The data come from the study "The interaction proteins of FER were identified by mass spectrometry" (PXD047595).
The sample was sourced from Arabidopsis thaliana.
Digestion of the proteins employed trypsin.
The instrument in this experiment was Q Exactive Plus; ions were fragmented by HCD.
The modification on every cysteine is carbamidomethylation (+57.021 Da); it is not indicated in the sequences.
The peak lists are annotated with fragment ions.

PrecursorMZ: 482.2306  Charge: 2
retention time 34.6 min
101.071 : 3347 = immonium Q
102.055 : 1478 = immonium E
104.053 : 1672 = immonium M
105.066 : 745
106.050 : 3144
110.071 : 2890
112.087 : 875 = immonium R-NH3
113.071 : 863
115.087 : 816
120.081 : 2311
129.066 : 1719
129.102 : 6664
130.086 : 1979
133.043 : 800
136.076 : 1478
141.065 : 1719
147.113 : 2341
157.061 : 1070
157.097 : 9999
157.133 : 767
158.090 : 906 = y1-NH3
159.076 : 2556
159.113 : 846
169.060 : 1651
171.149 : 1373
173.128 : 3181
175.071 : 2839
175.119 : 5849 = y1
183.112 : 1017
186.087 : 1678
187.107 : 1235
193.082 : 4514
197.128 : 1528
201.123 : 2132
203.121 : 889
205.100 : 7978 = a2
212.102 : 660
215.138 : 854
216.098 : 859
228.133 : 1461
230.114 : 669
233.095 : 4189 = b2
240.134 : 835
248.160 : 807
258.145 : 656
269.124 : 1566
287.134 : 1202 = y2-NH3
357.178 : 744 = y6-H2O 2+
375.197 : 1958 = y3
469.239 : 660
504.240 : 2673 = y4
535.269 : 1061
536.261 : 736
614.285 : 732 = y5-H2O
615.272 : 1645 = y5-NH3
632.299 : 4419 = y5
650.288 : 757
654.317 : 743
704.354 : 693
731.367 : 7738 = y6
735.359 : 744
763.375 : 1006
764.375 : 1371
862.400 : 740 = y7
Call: TMVQEAER, secure
Modifications: none
Mass error: -2.6 ppm
Bonds covered: 6 of 7
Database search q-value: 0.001